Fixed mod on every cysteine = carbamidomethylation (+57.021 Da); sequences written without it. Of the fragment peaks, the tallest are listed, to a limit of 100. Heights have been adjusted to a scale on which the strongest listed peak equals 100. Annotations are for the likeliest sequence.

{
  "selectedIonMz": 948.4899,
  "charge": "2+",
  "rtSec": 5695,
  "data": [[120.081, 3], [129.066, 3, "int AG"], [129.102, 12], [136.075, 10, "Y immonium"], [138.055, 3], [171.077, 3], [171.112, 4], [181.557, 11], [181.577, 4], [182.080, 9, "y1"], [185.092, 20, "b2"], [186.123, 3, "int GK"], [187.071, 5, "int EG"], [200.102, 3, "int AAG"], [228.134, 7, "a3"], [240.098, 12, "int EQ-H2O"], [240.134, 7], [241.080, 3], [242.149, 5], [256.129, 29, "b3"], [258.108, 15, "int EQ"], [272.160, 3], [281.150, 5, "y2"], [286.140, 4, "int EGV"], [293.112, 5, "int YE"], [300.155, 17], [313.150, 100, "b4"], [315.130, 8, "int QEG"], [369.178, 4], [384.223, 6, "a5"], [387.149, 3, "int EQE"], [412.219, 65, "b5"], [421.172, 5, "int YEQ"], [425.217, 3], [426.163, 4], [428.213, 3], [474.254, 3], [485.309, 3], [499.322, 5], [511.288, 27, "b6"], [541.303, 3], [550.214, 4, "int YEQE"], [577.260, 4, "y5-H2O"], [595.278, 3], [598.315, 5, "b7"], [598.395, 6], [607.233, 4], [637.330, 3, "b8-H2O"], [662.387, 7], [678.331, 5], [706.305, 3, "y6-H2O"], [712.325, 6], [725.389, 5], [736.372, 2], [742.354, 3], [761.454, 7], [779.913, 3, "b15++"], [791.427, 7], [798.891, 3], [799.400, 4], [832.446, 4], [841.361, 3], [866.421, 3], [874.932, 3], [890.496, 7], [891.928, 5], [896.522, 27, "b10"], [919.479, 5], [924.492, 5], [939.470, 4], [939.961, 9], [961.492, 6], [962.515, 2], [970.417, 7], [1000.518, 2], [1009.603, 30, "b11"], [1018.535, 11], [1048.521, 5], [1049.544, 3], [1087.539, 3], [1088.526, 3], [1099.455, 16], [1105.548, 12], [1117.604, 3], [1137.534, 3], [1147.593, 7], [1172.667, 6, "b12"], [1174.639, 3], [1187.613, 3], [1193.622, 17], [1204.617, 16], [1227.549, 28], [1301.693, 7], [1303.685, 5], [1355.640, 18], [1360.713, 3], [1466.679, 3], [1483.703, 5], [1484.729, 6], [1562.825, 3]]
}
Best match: [Acetyl]-AAAGVVSGKIIYEQEGVY
Conf.: secure
Chemical formula: C86H134N20O28; Monoisotopic mass: 1894.9676 Da; Intensity explained: 51%; Bonds covered: 12 of 17; Protein's organism: Homo sapiens; Neutral mass: 1894.965 Da

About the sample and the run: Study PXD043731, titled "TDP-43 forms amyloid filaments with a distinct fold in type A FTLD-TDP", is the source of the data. The origin of the sample is Homo sapiens. Sarkosyl-insoluble, pronase-treated TDP-43 filaments dissolved in HFIP, reduced, alkylated, chymotrypsin-digested, STAGE-tip fractionated; nanoLC C18 (HSS T3) on Orbitrap Eclipse, DDA HCD MS2. Peptides were produced with chymotrypsin as the protease. Run on Orbitrap Eclipse, fragmented with HCD.